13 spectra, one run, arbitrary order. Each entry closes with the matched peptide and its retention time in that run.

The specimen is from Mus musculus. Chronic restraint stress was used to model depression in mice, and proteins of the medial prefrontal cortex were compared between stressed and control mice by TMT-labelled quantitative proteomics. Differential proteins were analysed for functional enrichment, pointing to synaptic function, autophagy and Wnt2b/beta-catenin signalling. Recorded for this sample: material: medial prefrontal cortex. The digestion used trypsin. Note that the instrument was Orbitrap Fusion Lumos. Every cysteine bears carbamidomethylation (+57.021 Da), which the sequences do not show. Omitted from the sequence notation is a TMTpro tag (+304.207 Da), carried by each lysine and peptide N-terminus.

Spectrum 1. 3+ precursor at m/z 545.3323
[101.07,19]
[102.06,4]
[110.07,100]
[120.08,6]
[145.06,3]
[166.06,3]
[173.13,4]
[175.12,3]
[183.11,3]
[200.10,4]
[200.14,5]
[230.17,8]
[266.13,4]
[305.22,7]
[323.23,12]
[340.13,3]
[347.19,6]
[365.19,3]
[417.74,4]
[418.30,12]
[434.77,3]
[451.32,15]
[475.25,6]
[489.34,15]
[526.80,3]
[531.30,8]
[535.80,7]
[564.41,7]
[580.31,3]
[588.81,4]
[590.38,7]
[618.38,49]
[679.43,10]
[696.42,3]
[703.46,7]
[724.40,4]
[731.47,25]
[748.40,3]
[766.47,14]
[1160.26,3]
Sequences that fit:
1) LAELHSDLK (0.99)
Matched peaks:
[101.07,19] ?
[102.06,4] immonium E
[110.07,100] immonium H
[120.08,6] ?
[145.06,3] ?
[166.06,3] ?
[173.13,4] ?
[175.12,3] ?
[183.11,3] ?
[200.10,4] ?
[200.14,5] ?
[230.17,8] ?
[266.13,4] ?
[305.22,7] tag ion
[323.23,12] ?
[340.13,3] int(HSD)
[347.19,6] ?
[365.19,3] ?
[417.74,4] ?
[418.30,12] b1
[434.77,3] b5++
[451.32,15] y1
[475.25,6] ?
[489.34,15] b2
[526.80,3] b7-H2O++
[531.30,8] ?
[535.80,7] b7++
[564.41,7] y2
[580.31,3] ?
[588.81,4] ?
[590.38,7] ?
[618.38,49] b3
[679.43,10] y3
[696.42,3] ?
[703.46,7] ?
[724.40,4] ?
[731.47,25] b4
[748.40,3] ?
[766.47,14] y4
[1160.26,3] ?
Recorded at 34.8 min

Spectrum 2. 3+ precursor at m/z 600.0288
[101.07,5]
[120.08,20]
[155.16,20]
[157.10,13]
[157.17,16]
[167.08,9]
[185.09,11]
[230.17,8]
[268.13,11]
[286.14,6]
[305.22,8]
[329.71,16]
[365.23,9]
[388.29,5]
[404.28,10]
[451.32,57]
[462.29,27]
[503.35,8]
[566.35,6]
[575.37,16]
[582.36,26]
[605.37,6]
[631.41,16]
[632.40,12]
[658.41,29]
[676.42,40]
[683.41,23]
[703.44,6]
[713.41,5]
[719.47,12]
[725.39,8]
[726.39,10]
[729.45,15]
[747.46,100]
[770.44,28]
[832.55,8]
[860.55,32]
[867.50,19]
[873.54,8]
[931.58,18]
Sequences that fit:
1) EIVTLAPSTMK (0.99)
Matched peaks:
[101.07,5] ?
[120.08,20] ?
[155.16,20] ?
[157.10,13] int(PS-CO)
[157.17,16] ?
[167.08,9] int(PS-H2O)
[185.09,11] int(PS)
[230.17,8] ?
[268.13,11] int(PST-H2O)
[286.14,6] int(PST)
[305.22,8] tag ion
[329.71,16] ?
[365.23,9] ?
[388.29,5] ?
[404.28,10] ?
[451.32,57] y1
[462.29,27] ?
[503.35,8] ?
[566.35,6] ?
[575.37,16] ?
[582.36,26] y2
[605.37,6] ?
[631.41,16] ?
[632.40,12] ?
[658.41,29] ?
[676.42,40] ?
[683.41,23] y3
[703.44,6] ?
[713.41,5] ?
[719.47,12] a4
[725.39,8] ?
[726.39,10] ?
[729.45,15] b4-H2O
[747.46,100] b4
[770.44,28] y4
[832.55,8] a5
[860.55,32] b5
[867.50,19] y5
[873.54,8] ?
[931.58,18] b6
Recorded at 46.2 min

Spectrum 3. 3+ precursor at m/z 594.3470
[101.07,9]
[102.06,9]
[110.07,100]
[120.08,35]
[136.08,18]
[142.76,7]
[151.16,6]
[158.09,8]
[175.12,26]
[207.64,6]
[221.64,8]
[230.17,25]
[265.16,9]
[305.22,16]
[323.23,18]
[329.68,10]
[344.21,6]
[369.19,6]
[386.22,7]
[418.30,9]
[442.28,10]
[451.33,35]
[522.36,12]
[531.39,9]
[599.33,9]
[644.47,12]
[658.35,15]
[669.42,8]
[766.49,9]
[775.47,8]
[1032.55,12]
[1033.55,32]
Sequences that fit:
1) HSELFPPFAK (0.99)
Matched peaks:
[101.07,9] ?
[102.06,9] immonium E
[110.07,100] immonium H
[120.08,35] immonium F
[136.08,18] ?
[142.76,7] ?
[151.16,6] ?
[158.09,8] ?
[175.12,26] ?
[207.64,6] ?
[221.64,8] b1++
[230.17,25] ?
[265.16,9] b2++
[305.22,16] tag ion
[323.23,18] ?
[329.68,10] b3++
[344.21,6] ?
[369.19,6] ?
[386.22,7] b4++
[418.30,9] ?
[442.28,10] b1
[451.33,35] y1
[522.36,12] y2
[531.39,9] ?
[599.33,9] ?
[644.47,12] ?
[658.35,15] b3
[669.42,8] y3
[766.49,9] y4
[775.47,8] ?
[1032.55,12] ?
[1033.55,32] ?
Recorded at 40.3 min

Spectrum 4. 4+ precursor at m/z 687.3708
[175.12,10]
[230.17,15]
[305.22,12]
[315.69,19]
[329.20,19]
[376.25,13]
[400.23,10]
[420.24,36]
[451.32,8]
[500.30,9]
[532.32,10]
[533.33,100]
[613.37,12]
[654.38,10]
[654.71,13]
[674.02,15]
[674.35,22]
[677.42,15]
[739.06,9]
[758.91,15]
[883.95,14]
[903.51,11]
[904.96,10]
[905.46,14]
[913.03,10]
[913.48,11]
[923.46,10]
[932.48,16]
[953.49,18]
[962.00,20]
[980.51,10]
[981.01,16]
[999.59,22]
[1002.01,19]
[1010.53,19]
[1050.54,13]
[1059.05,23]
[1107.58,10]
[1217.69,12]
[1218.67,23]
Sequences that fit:
1) DLPPPPPPDRPYSVGAETRPQR (0.99)
Matched peaks:
[175.12,10] y1
[230.17,15] ?
[305.22,12] tag ion
[315.69,19] ?
[329.20,19] y5++
[376.25,13] ?
[400.23,10] y3
[420.24,36] b1
[451.32,8] ?
[500.30,9] ?
[532.32,10] ?
[533.33,100] b2
[613.37,12] ?
[654.38,10] ?
[654.71,13] ?
[674.02,15] y18+++
[674.35,22] ?
[677.42,15] ?
[739.06,9] ?
[758.91,15] y13++
[883.95,14] ?
[903.51,11] ?
[904.96,10] y16-NH3++
[905.46,14] y16-NH3++ isotope
[913.03,10] ?
[913.48,11] y16++
[923.46,10] ?
[932.48,16] ?
[953.49,18] y17-NH3++
[962.00,20] y17++
[980.51,10] ?
[981.01,16] ?
[999.59,22] ?
[1002.01,19] y18-NH3++
[1010.53,19] y18++
[1050.54,13] y19-NH3++
[1059.05,23] y19++
[1107.58,10] y20++
[1217.69,12] ?
[1218.67,23] ?
Recorded at 26.7 min

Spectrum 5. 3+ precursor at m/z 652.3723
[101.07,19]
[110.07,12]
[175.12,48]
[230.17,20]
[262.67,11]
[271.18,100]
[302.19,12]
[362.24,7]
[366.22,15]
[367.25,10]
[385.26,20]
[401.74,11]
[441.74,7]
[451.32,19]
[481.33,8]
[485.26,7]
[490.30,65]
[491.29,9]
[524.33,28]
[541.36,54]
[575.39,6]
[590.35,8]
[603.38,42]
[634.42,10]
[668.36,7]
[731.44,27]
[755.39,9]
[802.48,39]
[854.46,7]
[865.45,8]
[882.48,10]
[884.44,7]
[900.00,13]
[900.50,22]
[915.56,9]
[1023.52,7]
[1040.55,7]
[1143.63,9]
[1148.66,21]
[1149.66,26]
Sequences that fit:
1) GQIQALASPEDPIRR (0.99)
Matched peaks:
[101.07,19] immonium Q
[110.07,12] ?
[175.12,48] y1
[230.17,20] ?
[262.67,11] y4-NH3++
[271.18,100] y4++
[302.19,12] ?
[362.24,7] b1
[366.22,15] ?
[367.25,10] int(PIR)
[385.26,20] ?
[401.74,11] ?
[441.74,7] y7++
[451.32,19] ?
[481.33,8] ?
[485.26,7] y8++
[490.30,65] b2
[491.29,9] ?
[524.33,28] y4-NH3
[541.36,54] y4
[575.39,6] a3
[590.35,8] ?
[603.38,42] b3
[634.42,10] ?
[668.36,7] y12-NH3++
[731.44,27] b4
[755.39,9] ?
[802.48,39] b5
[854.46,7] ?
[865.45,8] y7-NH3
[882.48,10] y7
[884.44,7] ?
[900.00,13] ?
[900.50,22] ?
[915.56,9] b6
[1023.52,7] y9-NH3
[1040.55,7] y9
[1143.63,9] ?
[1148.66,21] ?
[1149.66,26] ?
Recorded at 32.3 min

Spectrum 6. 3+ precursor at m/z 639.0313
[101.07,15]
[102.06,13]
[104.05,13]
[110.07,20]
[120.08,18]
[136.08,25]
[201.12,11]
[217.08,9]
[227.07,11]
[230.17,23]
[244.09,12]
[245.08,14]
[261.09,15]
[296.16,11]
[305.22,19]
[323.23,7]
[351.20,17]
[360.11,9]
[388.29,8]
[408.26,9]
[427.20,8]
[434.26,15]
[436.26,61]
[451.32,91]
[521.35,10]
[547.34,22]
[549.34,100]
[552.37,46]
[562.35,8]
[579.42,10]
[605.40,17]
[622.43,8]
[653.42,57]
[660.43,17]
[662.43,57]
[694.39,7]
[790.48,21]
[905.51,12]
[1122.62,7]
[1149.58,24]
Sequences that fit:
1) MILQDEDITTK (0.99)
Matched peaks:
[101.07,15] immonium Q
[102.06,13] immonium E
[104.05,13] immonium M
[110.07,20] ?
[120.08,18] ?
[136.08,25] ?
[201.12,11] ?
[217.08,9] int(DE-CO)
[227.07,11] int(DE-H2O)
[230.17,23] ?
[244.09,12] int(QD)
[245.08,14] int(DE)
[261.09,15] ?
[296.16,11] ?
[305.22,19] tag ion
[323.23,7] ?
[351.20,17] ?
[360.11,9] int(DED)
[388.29,8] ?
[408.26,9] a1
[427.20,8] ?
[434.26,15] ?
[436.26,61] b1
[451.32,91] y1
[521.35,10] ?
[547.34,22] ?
[549.34,100] b2
[552.37,46] y2
[562.35,8] ?
[579.42,10] ?
[605.40,17] ?
[622.43,8] ?
[653.42,57] y3
[660.43,17] ?
[662.43,57] b3
[694.39,7] ?
[790.48,21] b4
[905.51,12] b5
[1122.62,7] ?
[1149.58,24] b7
Recorded at 41.7 min

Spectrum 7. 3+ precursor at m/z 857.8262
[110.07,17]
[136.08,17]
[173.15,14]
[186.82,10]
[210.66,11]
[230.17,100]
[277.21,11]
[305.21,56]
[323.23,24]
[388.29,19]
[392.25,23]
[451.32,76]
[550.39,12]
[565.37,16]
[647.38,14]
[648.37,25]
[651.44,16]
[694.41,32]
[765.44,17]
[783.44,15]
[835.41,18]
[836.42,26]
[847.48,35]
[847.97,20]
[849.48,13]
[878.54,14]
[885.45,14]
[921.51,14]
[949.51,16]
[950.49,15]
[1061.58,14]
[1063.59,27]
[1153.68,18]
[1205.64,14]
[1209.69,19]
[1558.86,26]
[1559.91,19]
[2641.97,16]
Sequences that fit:
1) SQQLKDEGAQLAENK (0.99)
Matched peaks:
[110.07,17] ?
[136.08,17] ?
[173.15,14] ?
[186.82,10] ?
[210.66,11] ?
[230.17,100] ?
[277.21,11] ?
[305.21,56] ?
[323.23,24] ?
[388.29,19] ?
[392.25,23] b1
[451.32,76] y1
[550.39,12] ?
[565.37,16] y2
[647.38,14] ?
[648.37,25] b3
[651.44,16] ?
[694.41,32] y3
[765.44,17] y4
[783.44,15] b9++
[835.41,18] ?
[836.42,26] ?
[847.48,35] b10++
[847.97,20] ?
[849.48,13] ?
[878.54,14] y5
[885.45,14] ?
[921.51,14] ?
[949.51,16] ?
[950.49,15] ?
[1061.58,14] ?
[1063.59,27] ?
[1153.68,18] ?
[1205.64,14] ?
[1209.69,19] ?
[1558.86,26] ?
[1559.91,19] ?
[2641.97,16] ?
Recorded at 34.9 min

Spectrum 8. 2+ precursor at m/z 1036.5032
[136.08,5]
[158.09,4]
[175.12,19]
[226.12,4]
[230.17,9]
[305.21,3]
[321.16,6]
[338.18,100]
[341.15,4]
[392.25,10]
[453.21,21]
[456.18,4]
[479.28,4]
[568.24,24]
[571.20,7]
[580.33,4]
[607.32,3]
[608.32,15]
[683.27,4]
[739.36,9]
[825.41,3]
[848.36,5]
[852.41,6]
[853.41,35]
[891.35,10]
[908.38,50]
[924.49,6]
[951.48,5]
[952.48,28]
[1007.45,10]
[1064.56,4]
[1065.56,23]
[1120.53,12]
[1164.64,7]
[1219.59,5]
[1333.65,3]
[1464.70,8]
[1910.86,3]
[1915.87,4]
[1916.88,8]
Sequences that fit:
1) SSEMNVLVPQDDDYR (0.99)
Matched peaks:
[136.08,5] immonium Y
[158.09,4] y1-NH3
[175.12,19] y1
[226.12,4] int(PQ)
[230.17,9] ?
[305.21,3] tag ion
[321.16,6] y2-NH3
[338.18,100] y2
[341.15,4] int(PQD)
[392.25,10] b1
[453.21,21] y3
[456.18,4] int(PQDD)
[479.28,4] b2
[568.24,24] y4
[571.20,7] int(PQDDD)
[580.33,4] a3
[607.32,3] ?
[608.32,15] b3
[683.27,4] y5
[739.36,9] b4
[825.41,3] a5
[848.36,5] ?
[852.41,6] ?
[853.41,35] b5
[891.35,10] y7-NH3
[908.38,50] y7
[924.49,6] a6
[951.48,5] ?
[952.48,28] b6
[1007.45,10] y8
[1064.56,4] ?
[1065.56,23] b7
[1120.53,12] y9
[1164.64,7] b8
[1219.59,5] y10
[1333.65,3] y11
[1464.70,8] ?
[1910.86,3] ?
[1915.87,4] ?
[1916.88,8] ?
Recorded at 39.5 min

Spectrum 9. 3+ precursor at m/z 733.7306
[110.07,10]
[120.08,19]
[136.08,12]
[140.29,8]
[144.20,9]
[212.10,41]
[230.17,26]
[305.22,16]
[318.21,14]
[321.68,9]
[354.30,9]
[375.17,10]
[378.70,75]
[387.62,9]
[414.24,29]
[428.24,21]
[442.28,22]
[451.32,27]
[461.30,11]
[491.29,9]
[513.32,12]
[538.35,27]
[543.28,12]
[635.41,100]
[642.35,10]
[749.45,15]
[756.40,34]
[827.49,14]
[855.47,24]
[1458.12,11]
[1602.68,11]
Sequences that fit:
1) HAEGGVFTSPNYPSK (0.99)
Matched peaks:
[110.07,10] immonium H
[120.08,19] immonium F
[136.08,12] immonium Y
[140.29,8] ?
[144.20,9] ?
[212.10,41] int(PN)
[230.17,26] ?
[305.22,16] tag ion
[318.21,14] y3++
[321.68,9] b3++
[354.30,9] ?
[375.17,10] int(PNY)
[378.70,75] b5++
[387.62,9] ?
[414.24,29] ?
[428.24,21] b6++
[442.28,22] b1
[451.32,27] y1
[461.30,11] ?
[491.29,9] ?
[513.32,12] b2
[538.35,27] y2
[543.28,12] b8-H2O++
[635.41,100] y3
[642.35,10] b3
[749.45,15] ?
[756.40,34] b5
[827.49,14] ?
[855.47,24] b6
[1458.12,11] ?
[1602.68,11] ?
Recorded at 29.8 min

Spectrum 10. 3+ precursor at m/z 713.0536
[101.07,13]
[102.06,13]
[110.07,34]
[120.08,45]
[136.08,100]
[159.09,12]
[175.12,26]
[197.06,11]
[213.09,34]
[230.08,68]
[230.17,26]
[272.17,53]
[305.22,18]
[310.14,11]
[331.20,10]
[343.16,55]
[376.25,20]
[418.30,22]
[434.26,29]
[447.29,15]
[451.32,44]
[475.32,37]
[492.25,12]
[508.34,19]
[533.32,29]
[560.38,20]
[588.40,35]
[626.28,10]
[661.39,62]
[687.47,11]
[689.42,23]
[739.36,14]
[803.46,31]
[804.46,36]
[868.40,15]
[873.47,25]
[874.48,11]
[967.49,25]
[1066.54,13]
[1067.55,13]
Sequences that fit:
1) EVQPDVVVVELCQYR (0.99)
Matched peaks:
[101.07,13] immonium Q
[102.06,13] immonium E
[110.07,34] ?
[120.08,45] ?
[136.08,100] immonium Y
[159.09,12] ?
[175.12,26] y1
[197.06,11] ?
[213.09,34] ?
[230.08,68] ?
[230.17,26] ?
[272.17,53] ?
[305.22,18] tag ion
[310.14,11] ?
[331.20,10] ?
[343.16,55] ?
[376.25,20] ?
[418.30,22] ?
[434.26,29] b1
[447.29,15] ?
[451.32,44] ?
[475.32,37] ?
[492.25,12] ?
[508.34,19] ?
[533.32,29] b2
[560.38,20] ?
[588.40,35] ?
[626.28,10] y4
[661.39,62] b3
[687.47,11] ?
[689.42,23] ?
[739.36,14] y5
[803.46,31] ?
[804.46,36] ?
[868.40,15] y6
[873.47,25] b5
[874.48,11] ?
[967.49,25] ?
[1066.54,13] y8
[1067.55,13] y8 isotope
Recorded at 49.1 min

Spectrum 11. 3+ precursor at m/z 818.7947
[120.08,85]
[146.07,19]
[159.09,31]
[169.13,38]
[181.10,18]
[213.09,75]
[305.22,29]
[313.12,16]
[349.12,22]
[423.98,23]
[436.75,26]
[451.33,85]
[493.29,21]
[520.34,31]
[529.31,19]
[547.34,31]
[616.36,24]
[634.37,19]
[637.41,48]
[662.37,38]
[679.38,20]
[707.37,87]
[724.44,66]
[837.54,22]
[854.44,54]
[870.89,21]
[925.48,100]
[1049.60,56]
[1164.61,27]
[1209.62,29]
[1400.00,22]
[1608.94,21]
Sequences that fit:
1) LECFALGNPVPDISWK (0.90)
Matched peaks:
[120.08,85] immonium F
[146.07,19] ?
[159.09,31] immonium W
[169.13,38] ?
[181.10,18] ?
[213.09,75] int(PD)
[305.22,29] tag ion
[313.12,16] ?
[349.12,22] ?
[423.98,23] ?
[436.75,26] ?
[451.33,85] y1
[493.29,21] ?
[520.34,31] ?
[529.31,19] ?
[547.34,31] b2
[616.36,24] ?
[634.37,19] ?
[637.41,48] y2
[662.37,38] ?
[679.38,20] a3
[707.37,87] b3
[724.44,66] y3
[837.54,22] ?
[854.44,54] b4
[870.89,21] ?
[925.48,100] b5
[1049.60,56] y6
[1164.61,27] ?
[1209.62,29] b8
[1400.00,22] ?
[1608.94,21] ?
Recorded at 57.4 min

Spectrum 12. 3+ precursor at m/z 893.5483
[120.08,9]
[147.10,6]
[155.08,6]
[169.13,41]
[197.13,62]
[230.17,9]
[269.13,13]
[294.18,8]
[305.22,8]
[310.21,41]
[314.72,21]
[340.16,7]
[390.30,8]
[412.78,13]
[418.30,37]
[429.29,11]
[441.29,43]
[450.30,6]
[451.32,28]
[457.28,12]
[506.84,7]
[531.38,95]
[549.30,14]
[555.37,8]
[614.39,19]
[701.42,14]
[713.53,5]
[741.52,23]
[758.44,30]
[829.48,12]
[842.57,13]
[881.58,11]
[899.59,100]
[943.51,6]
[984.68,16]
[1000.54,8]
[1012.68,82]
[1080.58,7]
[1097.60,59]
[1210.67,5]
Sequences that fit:
1) ILPLTGIPVLFLPGNAGSYK (0.99)
Matched peaks:
[120.08,9] immonium F
[147.10,6] ?
[155.08,6] int(PG)
[169.13,41] int(PV-CO)
[197.13,62] int(PV)
[230.17,9] ?
[269.13,13] int(PGN)
[294.18,8] ?
[305.22,8] tag ion
[310.21,41] int(IPV)
[314.72,21] ?
[340.16,7] int(PGNA)
[390.30,8] a1
[412.78,13] ?
[418.30,37] b1
[429.29,11] ?
[441.29,43] ?
[450.30,6] ?
[451.32,28] y1
[457.28,12] int(PVLF)
[506.84,7] ?
[531.38,95] b2
[549.30,14] y8++
[555.37,8] ?
[614.39,19] y2
[701.42,14] y3
[713.53,5] a4
[741.52,23] b4
[758.44,30] y4
[829.48,12] y5
[842.57,13] b5
[881.58,11] b6-H2O
[899.59,100] b6
[943.51,6] y6
[984.68,16] a7
[1000.54,8] y7
[1012.68,82] b7
[1080.58,7] y8-NH3
[1097.60,59] y8
[1210.67,5] ?
Recorded at 60.4 min

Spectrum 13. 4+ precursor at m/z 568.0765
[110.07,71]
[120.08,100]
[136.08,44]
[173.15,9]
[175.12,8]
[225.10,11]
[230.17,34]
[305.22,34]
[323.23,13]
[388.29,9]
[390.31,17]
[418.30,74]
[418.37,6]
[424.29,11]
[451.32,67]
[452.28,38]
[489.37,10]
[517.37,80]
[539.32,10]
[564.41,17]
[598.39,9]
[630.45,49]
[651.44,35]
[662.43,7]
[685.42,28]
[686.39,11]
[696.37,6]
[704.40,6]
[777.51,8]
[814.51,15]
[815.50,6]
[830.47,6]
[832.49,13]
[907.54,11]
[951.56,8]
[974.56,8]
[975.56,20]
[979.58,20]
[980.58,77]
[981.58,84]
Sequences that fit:
1) LVLFTSEHSHYSIK (0.99)
Matched peaks:
[110.07,71] immonium H
[120.08,100] immonium F
[136.08,44] immonium Y
[173.15,9] ?
[175.12,8] ?
[225.10,11] int(HS)
[230.17,34] ?
[305.22,34] tag ion
[323.23,13] ?
[388.29,9] ?
[390.31,17] a1
[418.30,74] b1
[418.37,6] ?
[424.29,11] ?
[451.32,67] y1
[452.28,38] ?
[489.37,10] a2
[517.37,80] b2
[539.32,10] ?
[564.41,17] y2
[598.39,9] ?
[630.45,49] b3
[651.44,35] y3
[662.43,7] ?
[685.42,28] ?
[686.39,11] ?
[696.37,6] y9++
[704.40,6] ?
[777.51,8] b4
[814.51,15] y4
[815.50,6] ?
[830.47,6] ?
[832.49,13] ?
[907.54,11] ?
[951.56,8] y5
[974.56,8] ?
[975.56,20] ?
[979.58,20] ?
[980.58,77] ?
[981.58,84] ?
Recorded at 39.8 min